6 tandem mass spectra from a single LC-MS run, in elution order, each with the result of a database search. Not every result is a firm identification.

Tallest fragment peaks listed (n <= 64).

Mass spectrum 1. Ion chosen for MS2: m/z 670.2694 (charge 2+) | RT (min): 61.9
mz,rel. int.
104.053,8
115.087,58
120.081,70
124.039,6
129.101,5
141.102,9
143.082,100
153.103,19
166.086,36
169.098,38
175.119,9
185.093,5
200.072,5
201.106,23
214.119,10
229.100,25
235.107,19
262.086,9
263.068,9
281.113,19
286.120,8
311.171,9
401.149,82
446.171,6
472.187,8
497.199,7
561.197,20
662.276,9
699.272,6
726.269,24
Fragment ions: 104.053 -> imm(M), 115.087 -> a2, 120.081 -> imm(F), 141.102 -> internal-AP-CO, 143.082 -> b2, 166.086 -> y1, 169.098 -> internal-AP, 185.093 -> internal-PS, 201.106 -> internal-PM-CO, 214.119 -> b3, 229.100 -> internal-PM, 262.086 -> internal-GGM[+15.9949], 263.068 -> internal-M[+15.9949]D, 281.113 -> y2, 286.120 -> internal-PMG, 311.171 -> b4, 401.149 -> internal-PMGD, 446.171 -> internal-PSGGM[+15.9949], 561.197 -> internal-PSGGM[+15.9949]D, 662.276 -> y7-CH4SO
Ranking:
1. AAAPMGDPSGGM[+15.9949]DF (prob. 0.70)
2. AAAPM[+15.9949]GDPSGGMDF (prob. 0.20)

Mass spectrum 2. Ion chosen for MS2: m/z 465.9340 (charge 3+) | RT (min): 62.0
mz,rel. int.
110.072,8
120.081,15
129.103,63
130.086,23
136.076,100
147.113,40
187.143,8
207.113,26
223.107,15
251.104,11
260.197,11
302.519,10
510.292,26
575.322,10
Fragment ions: 120.081 -> imm(F), 129.103 -> y1-H2O, 130.086 -> y1-NH3, 136.076 -> imm(Y), 147.113 -> y1, 223.107 -> internal-SY-CO, 251.104 -> internal-SY, 260.197 -> y2, 510.292 -> y4, 575.322 -> b5
Ranking:
1. LAKDFPTISYIK (prob. 0.90)
Bonds covered: 4 of 11 | Order not fixed by the main ion series: L1-F5, P6-I8, S9-Y10

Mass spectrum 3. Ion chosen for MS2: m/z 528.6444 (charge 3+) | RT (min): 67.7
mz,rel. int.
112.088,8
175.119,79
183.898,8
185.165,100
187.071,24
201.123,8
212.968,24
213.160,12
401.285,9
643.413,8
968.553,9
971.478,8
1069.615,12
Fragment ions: 112.088 -> imm(R-NH3), 175.119 -> y1, 185.165 -> a2, 187.071 -> internal-GE, 201.123 -> internal-VT, 213.160 -> b2, 401.285 -> y3, 643.413 -> y5, 968.553 -> y8-NH3, 1069.615 -> y9-NH3
Ranking:
1. IVGEVTADRLEILR (prob. 0.90)
Bonds covered: 4 of 13 | Order not fixed by the main ion series: I1-V2, G3-R9, L10-E11

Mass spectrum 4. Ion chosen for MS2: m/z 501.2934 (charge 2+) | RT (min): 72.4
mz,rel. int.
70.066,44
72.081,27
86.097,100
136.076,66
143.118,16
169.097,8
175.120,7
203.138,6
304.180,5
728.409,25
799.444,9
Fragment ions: 70.066 -> imm(P), 72.081 -> imm(V), 86.097 -> imm(L/I), 203.138 -> y2, 304.180 -> b2, 728.409 -> b6, 799.444 -> b7
Ranking:
1. FRPIVDALA (prob. 0.80)
2. FRPLVDALA (prob. 0.10)

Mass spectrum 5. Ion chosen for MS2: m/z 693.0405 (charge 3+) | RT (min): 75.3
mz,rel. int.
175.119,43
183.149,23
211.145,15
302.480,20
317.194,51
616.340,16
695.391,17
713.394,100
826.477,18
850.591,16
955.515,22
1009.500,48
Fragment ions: 175.119 -> y1, 183.149 -> internal-LP-CO, 211.145 -> internal-LP, 317.194 -> y3, 616.340 -> y6, 695.391 -> b7, 713.394 -> y7, 826.477 -> y8, 955.515 -> y9, 1009.500 -> b10
Ranking:
1. VRPDAGVEQGLELPLADAAR (prob. 0.90)
Bonds covered: 8 of 19 | Order not fixed by the main ion series: V1-V7, E8-G10, L15-D17

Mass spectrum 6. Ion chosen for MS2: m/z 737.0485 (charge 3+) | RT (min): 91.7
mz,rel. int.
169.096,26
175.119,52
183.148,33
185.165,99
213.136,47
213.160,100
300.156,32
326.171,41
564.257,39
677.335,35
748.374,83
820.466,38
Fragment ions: 175.119 -> y1, 300.156 -> b3, 326.171 -> internal-PLD, 564.257 -> y5, 677.335 -> y6, 748.374 -> y7
Ranking:
1. IDASSAGPVPLDGPAIALC[+57.0215]TAGR (prob. 0.60)
2. something unlisted (prob. 0.40)

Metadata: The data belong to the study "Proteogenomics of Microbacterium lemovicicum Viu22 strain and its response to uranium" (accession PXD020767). Origin (species): Microbacterium sp. LEw-1055. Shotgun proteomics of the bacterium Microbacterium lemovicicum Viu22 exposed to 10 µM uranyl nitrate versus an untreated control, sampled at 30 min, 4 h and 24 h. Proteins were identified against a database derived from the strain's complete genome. Digestion: trypsin. Measurements were performed with Q Exactive HF as the instrument.